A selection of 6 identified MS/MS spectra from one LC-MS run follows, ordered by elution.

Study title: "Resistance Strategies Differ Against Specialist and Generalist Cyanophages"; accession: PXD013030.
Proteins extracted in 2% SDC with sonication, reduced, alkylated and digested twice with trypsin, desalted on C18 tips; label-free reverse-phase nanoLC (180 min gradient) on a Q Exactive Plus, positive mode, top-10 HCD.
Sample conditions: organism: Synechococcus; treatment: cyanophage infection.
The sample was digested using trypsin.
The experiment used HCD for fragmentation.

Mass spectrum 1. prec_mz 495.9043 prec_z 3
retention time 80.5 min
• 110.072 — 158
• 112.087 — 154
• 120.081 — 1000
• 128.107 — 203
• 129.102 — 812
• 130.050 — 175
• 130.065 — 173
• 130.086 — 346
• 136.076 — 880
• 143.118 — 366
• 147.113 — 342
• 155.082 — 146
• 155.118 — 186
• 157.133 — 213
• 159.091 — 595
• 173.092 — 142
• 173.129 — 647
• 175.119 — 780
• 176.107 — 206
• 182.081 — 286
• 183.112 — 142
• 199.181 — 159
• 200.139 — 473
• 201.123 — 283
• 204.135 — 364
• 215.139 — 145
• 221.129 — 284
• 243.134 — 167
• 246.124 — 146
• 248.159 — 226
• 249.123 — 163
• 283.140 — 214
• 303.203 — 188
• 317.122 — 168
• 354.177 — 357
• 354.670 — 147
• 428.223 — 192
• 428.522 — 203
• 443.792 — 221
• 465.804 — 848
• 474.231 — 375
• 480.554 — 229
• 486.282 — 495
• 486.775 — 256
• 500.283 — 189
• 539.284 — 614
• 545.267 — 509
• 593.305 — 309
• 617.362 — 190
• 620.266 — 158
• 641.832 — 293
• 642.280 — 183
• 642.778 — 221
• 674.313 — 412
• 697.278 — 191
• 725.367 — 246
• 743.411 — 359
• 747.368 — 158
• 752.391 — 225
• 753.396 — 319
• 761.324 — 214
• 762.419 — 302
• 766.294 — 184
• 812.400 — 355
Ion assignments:
m/z 147.11: y1
m/z 248.16: y2
m/z 539.28: y4
m/z 725.37: y5
m/z 812.40: y6
m/z 474.23: b4
m/z 545.27: b5
m/z 674.31: b6
m/z 129.10: y1-H2O
m/z 130.09: y1-NH3
m/z 354.18: y5-H2O++
m/z 354.67: y5-NH3++
m/z 112.09: imm(R-NH3)
m/z 136.08: imm(Y)
m/z 159.09: imm(W)
Call: SRTEAESWYQTK
Confidence: fairly confident
Mods: none | Formula: C64H96N18O23 | Backbone bonds with an ion: 7 of 11 | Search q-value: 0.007 | Precursor neutral mass: 1484.691 Da | Order taken from the database: S1-E4, Y9-Q10

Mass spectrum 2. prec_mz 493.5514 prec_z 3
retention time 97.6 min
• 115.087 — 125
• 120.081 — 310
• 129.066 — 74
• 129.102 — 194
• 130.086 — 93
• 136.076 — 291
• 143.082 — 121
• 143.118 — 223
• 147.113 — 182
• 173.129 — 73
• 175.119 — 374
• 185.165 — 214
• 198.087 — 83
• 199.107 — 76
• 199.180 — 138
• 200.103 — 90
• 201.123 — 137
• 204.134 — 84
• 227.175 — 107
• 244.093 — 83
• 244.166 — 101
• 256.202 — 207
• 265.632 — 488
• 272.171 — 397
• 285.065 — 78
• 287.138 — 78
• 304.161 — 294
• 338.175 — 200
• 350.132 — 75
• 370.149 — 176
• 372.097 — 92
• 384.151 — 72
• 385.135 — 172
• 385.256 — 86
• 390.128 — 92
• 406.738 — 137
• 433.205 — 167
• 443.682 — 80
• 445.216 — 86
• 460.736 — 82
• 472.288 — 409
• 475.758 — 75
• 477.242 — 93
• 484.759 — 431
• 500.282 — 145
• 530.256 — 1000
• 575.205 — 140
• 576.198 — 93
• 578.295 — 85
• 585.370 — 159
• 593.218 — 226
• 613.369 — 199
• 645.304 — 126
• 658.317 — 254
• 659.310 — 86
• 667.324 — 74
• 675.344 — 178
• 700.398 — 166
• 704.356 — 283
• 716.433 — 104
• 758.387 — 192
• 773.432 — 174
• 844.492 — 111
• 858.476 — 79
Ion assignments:
m/z 175.12: y1
m/z 304.16: y2
m/z 433.21: y3
m/z 530.26: y4
m/z 265.63: y4++
m/z 658.32: y6
m/z 244.09: b2
m/z 593.22: b5
m/z 287.14: y2-NH3
m/z 390.13: b3-NH3
m/z 575.21: b5-H2O
m/z 576.20: b5-NH3
m/z 350.13: int(DYA)
m/z 136.08: imm(Y)
Call: QDYADIDGAPEER
Confidence: confident
Mods: none | Formula: C61H91N17O26 | Backbone bonds with an ion: 7 of 12 | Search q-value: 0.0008 | Precursor neutral mass: 1477.632 Da | Order taken from the database: Q1-D2, Y3-D5, I6-D7, G8-A9

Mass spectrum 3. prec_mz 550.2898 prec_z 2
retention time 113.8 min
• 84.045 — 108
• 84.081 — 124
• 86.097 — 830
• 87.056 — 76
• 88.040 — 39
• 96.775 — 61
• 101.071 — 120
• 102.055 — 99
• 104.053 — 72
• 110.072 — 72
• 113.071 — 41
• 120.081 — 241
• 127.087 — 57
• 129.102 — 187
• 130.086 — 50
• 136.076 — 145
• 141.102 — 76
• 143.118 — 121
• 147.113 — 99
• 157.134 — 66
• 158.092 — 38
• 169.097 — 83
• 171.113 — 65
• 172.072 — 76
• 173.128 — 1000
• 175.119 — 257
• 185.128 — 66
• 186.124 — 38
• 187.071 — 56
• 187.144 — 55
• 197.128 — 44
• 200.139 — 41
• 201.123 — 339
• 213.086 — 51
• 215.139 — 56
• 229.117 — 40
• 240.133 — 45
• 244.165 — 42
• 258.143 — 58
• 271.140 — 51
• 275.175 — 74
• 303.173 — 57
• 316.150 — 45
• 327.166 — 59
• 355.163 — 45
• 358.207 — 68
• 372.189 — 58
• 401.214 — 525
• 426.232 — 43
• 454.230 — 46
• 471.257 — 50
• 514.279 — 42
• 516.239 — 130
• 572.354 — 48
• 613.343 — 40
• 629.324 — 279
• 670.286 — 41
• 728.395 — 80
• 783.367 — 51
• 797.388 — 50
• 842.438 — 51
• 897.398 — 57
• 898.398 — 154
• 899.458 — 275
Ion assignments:
m/z 175.12: y1
m/z 401.21: y3
m/z 516.24: y4
m/z 629.32: y5
m/z 728.40: y6
m/z 842.44: y7
m/z 899.46: y8
m/z 201.12: b2
m/z 258.14: b3
m/z 372.19: b4
m/z 471.26: b5
m/z 158.09: y1-NH3
m/z 240.13: b3-H2O
m/z 355.16: b4-NH3
m/z 454.23: b5-NH3
m/z 173.13: a2
m/z 143.12: int(LG-CO)
m/z 171.11: int(LG)
m/z 172.07: int(GN)
m/z 213.09: int(DP)
m/z 229.12: int(LD)
m/z 271.14: int(GNV)
m/z 84.05: imm(E-H2O)
m/z 86.10: imm(L/I)
m/z 87.06: imm(N)
m/z 88.04: imm(D)
m/z 102.06: imm(E)
Call: SLGNVLDPER
Confidence: confident
Mods: none | Formula: C46H78N14O17 | Backbone bonds with an ion: 7 of 9 | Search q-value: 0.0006 | Precursor neutral mass: 1098.565 Da | Order taken from the database: S1-L2, P8-E9

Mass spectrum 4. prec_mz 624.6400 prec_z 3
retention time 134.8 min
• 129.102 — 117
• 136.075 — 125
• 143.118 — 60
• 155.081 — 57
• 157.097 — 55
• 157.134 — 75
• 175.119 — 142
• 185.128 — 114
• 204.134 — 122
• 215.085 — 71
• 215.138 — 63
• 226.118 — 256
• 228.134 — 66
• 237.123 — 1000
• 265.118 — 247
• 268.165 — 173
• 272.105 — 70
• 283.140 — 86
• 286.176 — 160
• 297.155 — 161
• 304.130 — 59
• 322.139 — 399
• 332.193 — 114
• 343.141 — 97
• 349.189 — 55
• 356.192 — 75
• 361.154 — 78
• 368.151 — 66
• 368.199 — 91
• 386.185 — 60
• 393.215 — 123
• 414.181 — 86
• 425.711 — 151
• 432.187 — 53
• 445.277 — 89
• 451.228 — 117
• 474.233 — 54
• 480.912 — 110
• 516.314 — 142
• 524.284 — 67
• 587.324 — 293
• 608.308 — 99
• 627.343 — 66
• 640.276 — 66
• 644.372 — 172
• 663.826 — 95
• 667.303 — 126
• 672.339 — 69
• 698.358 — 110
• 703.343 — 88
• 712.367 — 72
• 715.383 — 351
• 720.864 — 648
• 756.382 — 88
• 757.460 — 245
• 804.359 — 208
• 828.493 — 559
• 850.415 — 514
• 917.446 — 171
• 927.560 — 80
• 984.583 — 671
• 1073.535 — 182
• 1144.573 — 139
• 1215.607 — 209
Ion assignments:
m/z 175.12: y1
m/z 451.23: y3
m/z 226.12: y3++
m/z 667.30: y5
m/z 804.36: y6
m/z 917.45: y7
m/z 1073.54: y9
m/z 1144.57: y10
m/z 1215.61: y11
m/z 608.31: y11++
m/z 672.34: y12++
m/z 720.86: y13++
m/z 756.38: y14++
m/z 361.15: b4
m/z 432.19: b5
m/z 663.83: y12-NH3++
m/z 343.14: b4-H2O
m/z 414.18: b5-H2O
m/z 640.28: b7-NH3
m/z 228.13: int(AGV)
m/z 297.16: int(APQ)
m/z 304.13: int(MTA)
m/z 524.28: int(PQAAGV)
Call: AGMTAPQAAGVIHTDFER
Confidence: confident
Mods: none | Formula: C80H126N24O26S | Backbone bonds with an ion: 11 of 17 | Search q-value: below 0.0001 | Precursor neutral mass: 1870.898 Da | Order taken from the database: A1-T4, G10-V11, T14-D15, F16-E17

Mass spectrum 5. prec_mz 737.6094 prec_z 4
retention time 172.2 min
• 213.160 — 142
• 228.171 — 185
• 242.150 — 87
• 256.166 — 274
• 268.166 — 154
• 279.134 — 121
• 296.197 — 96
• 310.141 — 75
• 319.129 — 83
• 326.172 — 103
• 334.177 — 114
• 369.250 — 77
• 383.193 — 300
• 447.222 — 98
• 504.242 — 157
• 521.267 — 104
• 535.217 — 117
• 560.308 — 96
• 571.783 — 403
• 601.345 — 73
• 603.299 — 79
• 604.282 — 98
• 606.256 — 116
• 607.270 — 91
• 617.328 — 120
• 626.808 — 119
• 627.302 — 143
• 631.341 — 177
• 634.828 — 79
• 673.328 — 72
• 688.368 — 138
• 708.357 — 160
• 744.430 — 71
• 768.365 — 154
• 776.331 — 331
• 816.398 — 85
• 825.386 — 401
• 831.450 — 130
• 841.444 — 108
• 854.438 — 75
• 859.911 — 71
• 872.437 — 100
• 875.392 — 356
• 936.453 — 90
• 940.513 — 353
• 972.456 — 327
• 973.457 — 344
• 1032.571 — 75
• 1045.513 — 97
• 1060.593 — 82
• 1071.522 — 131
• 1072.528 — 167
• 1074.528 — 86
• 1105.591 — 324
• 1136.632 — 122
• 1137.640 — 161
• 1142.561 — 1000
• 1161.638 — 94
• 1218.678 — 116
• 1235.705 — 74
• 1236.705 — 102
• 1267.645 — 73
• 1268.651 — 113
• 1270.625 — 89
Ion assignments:
m/z 604.28: y4
m/z 776.33: y6
m/z 875.39: y7
m/z 1045.51: y9
m/z 1142.56: y10
m/z 571.78: y10++
m/z 1270.63: y11
m/z 816.40: y14++
m/z 859.91: y15++
m/z 334.18: b3
m/z 601.35: b6
m/z 626.81: y11-H2O++
m/z 627.30: y11-NH3++
m/z 256.17: int(VVG)
m/z 268.17: int(PAV)
m/z 326.17: int(DPL)
m/z 383.19: int(PAVD)
Call: GIYPAVDPLDSTSTM(ox)LQPAVVGDEHYR
Confidence: fairly confident
Mods: oxidation on M15 | Formula: C129H199N33O44S | Backbone bonds with an ion: 10 of 26 | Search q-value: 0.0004 | Precursor neutral mass: 2946.408 Da | Order taken from the database: G1-Y3, P4-V6, D7-T12, T14-L16, A19-V20, G22-D23, E24-R27

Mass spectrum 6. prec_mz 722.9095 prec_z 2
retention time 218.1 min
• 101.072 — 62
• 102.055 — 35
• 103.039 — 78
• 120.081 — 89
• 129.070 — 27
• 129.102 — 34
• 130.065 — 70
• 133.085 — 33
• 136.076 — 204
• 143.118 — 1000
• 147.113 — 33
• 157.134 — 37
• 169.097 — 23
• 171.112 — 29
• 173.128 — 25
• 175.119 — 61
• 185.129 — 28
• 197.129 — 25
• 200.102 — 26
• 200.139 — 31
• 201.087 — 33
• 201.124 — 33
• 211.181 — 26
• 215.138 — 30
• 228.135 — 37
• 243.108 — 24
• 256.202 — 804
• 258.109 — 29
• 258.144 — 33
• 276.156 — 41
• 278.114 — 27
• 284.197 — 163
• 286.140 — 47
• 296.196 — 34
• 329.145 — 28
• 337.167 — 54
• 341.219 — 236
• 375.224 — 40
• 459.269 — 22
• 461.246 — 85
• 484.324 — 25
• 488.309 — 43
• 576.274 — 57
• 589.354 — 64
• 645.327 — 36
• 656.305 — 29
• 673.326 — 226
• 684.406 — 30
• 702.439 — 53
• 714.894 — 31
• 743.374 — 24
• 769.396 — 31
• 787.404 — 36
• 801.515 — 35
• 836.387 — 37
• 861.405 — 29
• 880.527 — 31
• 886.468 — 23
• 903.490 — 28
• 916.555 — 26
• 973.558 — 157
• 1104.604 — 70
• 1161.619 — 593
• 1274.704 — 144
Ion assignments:
m/z 147.11: y1
m/z 276.16: y2
m/z 375.22: y3
m/z 488.31: y4
m/z 589.35: y5
m/z 702.44: y6
m/z 801.52: y7
m/z 973.56: y9
m/z 1104.60: y10
m/z 341.22: b3
m/z 743.37: b7
m/z 129.10: y1-H2O
m/z 258.14: y2-H2O
m/z 102.06: imm(E)
Call: ILNMGDVLTLVEK
Confidence: fairly confident
Mods: none | Formula: C64H113N15O20S | Backbone bonds with an ion: 9 of 12 | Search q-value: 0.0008 | Precursor neutral mass: 1443.804 Da | Order taken from the database: I1-N3, G5-D6